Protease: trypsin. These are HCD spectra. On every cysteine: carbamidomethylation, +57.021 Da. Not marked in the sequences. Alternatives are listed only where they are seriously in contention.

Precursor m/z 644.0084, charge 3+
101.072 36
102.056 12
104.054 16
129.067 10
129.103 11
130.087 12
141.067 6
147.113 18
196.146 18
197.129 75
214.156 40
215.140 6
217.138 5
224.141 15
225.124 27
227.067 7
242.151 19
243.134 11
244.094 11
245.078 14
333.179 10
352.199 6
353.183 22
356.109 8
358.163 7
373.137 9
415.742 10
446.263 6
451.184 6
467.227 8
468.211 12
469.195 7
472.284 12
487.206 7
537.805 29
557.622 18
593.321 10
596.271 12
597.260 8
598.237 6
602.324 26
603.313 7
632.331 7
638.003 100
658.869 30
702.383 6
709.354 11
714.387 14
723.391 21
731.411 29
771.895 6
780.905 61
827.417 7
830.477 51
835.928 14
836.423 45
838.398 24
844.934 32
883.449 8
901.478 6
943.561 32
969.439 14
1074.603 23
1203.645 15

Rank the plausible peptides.
QLQDELEMLVERLGEK (confident, 99%)

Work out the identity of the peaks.
101.072 → a1
102.056 → immonium E
104.054 → immonium M
129.103 → y1-H2O
130.087 → y1-NH3
147.113 → y1
214.156 → a2
215.140 → internal-EL-CO
224.141 → b2-H2O
225.124 → b2-NH3
227.067 → internal-DE-H2O
242.151 → b2
243.134 → internal-EL
244.094 → internal-QD
245.078 → internal-DE
333.179 → y3
352.199 → b3-H2O
353.183 → b3-NH3
358.163 → internal-DEL
373.137 → internal-QDE
415.742 → y7^2
446.263 → y4
467.227 → b4-H2O
468.211 → b4-NH3
472.284 → y8^2
487.206 → internal-DELE
537.805 → y9^2
593.321 → y10-H2O^2
596.271 → b5-H2O
597.260 → b5-NH3
602.324 → y10^2
638.003 → prec-H2O^3
658.869 → y11^2
709.354 → b6-H2O
714.387 → y6-NH3
723.391 → y12^2
731.411 → y6
771.895 → y13-H2O^2
780.905 → y13^2
830.477 → y7
835.928 → y14-H2O^2
836.423 → y14-NH3^2
838.398 → b7-H2O
844.934 → y14^2
883.449 → b15-H2O^2
901.478 → y15^2
943.561 → y8
969.439 → b8-H2O
1074.603 → y9
1203.645 → y10

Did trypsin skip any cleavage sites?
No cut occurred after R12, so the count is 1.

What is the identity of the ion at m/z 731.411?
m/z 731.411 corresponds to y6, i.e. the last 6 residues (ERLGEK), charge 1+.

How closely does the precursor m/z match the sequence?
The calculated value is m/z 644.0032, and the resulting error is +8.1 ppm.